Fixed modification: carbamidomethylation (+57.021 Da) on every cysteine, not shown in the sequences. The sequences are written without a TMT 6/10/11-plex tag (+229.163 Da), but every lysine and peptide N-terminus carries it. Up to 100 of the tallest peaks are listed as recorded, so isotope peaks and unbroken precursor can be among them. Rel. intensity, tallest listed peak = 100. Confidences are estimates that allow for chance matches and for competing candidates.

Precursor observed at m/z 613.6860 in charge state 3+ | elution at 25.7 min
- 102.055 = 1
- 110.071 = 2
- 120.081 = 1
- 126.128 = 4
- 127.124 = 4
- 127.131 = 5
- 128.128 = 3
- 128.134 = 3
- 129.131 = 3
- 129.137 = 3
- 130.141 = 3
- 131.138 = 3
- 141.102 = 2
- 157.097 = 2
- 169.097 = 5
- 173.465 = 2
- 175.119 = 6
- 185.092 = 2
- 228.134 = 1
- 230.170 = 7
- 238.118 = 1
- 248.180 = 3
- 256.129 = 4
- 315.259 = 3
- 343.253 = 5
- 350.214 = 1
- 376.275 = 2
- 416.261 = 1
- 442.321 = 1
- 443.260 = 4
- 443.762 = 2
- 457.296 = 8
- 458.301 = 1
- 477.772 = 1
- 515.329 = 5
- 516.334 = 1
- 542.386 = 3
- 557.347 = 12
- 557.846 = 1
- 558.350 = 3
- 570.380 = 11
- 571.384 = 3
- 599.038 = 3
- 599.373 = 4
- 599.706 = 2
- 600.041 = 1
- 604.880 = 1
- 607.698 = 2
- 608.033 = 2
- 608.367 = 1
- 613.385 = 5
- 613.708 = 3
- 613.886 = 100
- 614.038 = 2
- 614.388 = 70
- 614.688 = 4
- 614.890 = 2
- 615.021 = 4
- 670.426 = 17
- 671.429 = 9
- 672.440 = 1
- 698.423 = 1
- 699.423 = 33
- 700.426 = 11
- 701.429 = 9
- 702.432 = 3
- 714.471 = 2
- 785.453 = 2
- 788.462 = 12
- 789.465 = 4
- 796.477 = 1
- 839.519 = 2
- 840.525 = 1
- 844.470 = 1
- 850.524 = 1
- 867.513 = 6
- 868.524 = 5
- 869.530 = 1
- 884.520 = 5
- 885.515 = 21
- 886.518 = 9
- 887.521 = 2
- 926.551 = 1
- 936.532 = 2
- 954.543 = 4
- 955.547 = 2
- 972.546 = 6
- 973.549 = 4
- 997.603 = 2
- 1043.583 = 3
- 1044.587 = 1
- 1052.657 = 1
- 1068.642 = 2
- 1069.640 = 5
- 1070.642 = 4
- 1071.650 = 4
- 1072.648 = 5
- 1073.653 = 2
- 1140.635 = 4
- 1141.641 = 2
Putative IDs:
1. LNLEPASPSSVVQLR [0.99]
Modifications: only the fixed ones
Formula: C78[13C]4H140N21[15N]O25
Theoretical neutral mass: 1838.0465 Da
Bond coverage: 11 of 14
Organism: Chaetomium thermophilum
Observed mass: 1838.036 Da
Peak annotations:
102.06: Imm-E
126.13: reporter
127.12: reporter
127.13: reporter
128.13: reporter
128.13: reporter
129.13: reporter
129.14: reporter
130.14: reporter
131.14: reporter
141.10: PA-CO internal
157.10: SP-CO internal
169.10: PA internal
175.12: y(1)
185.09: SP internal
228.13: NL internal
230.17: intact tag
238.12: PAS-H2O internal
256.13: PAS internal
315.26: a(1)
343.25: b(1)
416.26: y(3)
443.26: y(8)^2
443.76: y(8)^2 M+1
457.30: b(2)
458.30: b(2) M+1
477.77: y(9)-H2O^2
515.33: y(4)
516.33: y(4) M+1
542.39: a(3)
570.38: b(3)
571.38: b(3) M+1
671.43: a(4)
699.42: b(4)
700.43: b(4) M+1
701.43: b(4) M+2
702.43: b(4) M+3
788.46: y(7)
789.47: y(7) M+1
796.48: b(5)
839.52: a(6)
840.53: a(6) M+1
867.51: b(6)
885.52: y(8)
886.52: y(8) M+1
887.52: y(8) M+2
926.55: a(7)
936.53: b(7)-H2O
954.54: b(7)
955.55: b(7) M+1
972.55: y(9)
973.55: y(9) M+1
1043.58: y(10)
1044.59: y(10) M+1
1140.64: y(11)
1141.64: y(11) M+1

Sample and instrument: The material is from Thermochaetoides thermophila. Conditions of this sample: strain: CGMCC 3.17990; material: mycelium; medium: CCM medium; time: 3 days growth; temperature: 30, 50 and 55 °C mixed in one TMT set; fraction: 16. The protease here was trypsin. Recorded with HCD fragmentation (instrument: Q Exactive Plus).